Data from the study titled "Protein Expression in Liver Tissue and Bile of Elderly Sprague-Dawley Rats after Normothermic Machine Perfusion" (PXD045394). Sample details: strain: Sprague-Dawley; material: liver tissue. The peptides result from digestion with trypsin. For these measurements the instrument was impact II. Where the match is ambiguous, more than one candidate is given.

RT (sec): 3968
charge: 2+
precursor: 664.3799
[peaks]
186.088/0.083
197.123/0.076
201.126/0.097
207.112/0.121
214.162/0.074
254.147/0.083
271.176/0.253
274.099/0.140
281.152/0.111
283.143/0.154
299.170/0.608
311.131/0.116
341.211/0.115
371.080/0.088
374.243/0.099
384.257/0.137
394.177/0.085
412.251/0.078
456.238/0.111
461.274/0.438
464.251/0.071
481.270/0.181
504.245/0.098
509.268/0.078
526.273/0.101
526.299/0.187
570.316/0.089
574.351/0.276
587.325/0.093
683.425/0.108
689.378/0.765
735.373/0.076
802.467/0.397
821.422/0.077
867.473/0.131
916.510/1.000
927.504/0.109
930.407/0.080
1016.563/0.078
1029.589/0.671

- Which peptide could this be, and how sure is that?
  {"LGQLNIDISNIK": "very strong, 99%"}

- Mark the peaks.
  int(GQ) 186.088
a3 271.176
b3 299.170
y3 374.243
a4 384.257
b4 412.251
y4 461.274
b5-NH3 509.268
b5 526.299
y10-H2O++ 570.316
y5 574.351
y6 689.378
y7 802.467
y8 916.510
y9 1029.589

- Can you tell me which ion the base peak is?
  m/z 916.510: y8, the last 8 residues (NIDISNIK), charge 1+.

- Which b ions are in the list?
  b3, b4 and b5.

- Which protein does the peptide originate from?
  Glycerol kinase (Gk, Q63060), residues 75 to 86.